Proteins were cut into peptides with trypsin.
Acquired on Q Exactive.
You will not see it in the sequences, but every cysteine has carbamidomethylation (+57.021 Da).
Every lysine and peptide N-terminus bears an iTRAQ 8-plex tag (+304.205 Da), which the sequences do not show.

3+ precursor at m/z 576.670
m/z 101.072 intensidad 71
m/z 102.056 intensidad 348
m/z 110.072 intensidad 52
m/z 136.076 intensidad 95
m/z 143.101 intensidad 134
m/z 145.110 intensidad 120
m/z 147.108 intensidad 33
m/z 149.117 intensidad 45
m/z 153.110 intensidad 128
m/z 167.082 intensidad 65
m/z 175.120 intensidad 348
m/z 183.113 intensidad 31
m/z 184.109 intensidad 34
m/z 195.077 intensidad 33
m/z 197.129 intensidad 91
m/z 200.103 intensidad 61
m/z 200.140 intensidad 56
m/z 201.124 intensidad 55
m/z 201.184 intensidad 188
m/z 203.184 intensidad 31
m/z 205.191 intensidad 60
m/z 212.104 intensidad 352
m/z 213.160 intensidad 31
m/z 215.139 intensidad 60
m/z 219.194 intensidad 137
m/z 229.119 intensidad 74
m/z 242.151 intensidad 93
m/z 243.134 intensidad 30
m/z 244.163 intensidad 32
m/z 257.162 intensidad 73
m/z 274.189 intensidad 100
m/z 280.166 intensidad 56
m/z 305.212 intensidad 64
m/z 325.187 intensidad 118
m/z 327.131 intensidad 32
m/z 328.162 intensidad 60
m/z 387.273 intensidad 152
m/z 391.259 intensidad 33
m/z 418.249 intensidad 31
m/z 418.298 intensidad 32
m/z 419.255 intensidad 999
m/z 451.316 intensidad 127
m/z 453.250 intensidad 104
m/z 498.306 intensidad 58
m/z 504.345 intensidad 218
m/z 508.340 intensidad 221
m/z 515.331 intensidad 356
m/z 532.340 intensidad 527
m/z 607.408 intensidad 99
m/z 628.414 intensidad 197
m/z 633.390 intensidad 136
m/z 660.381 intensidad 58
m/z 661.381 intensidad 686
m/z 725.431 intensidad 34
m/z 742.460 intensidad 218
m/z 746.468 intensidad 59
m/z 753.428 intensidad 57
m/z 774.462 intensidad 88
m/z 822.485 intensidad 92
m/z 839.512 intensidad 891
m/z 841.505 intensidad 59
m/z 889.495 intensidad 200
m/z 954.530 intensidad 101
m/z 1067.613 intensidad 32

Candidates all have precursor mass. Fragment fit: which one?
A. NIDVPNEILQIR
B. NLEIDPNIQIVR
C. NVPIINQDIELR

Choice B (NLEIDPNIQIVR). Matching the b and y ions to the spectrum gives 3 for A, 14 for B and 2 for C.

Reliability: 99%
Assigned peaks:
mz,ion
419.255,b1
839.512,y7
661.381,b3
532.340,b2
515.331,y4
212.104,int PN
175.120,y1
102.056,immonium E
742.460,y6
504.345,a2
889.495,b5
628.414,y5
387.273,y3
633.390,a3
325.187,int PNI
954.530,y8
274.189,y2
242.151,int IQ
822.485,y7-NH3
774.462,b4
229.119,int ID
257.162,y2-NH3
101.072,immonium Q
305.212,whole tag
215.139,int LE-CO
746.468,a4
498.306,y4-NH3
201.124,int ID-CO
725.431,y6-NH3
184.109,int PN-CO
391.259,a1
327.131,int DPN
1067.613,y9
213.160,int IV
243.134,int LE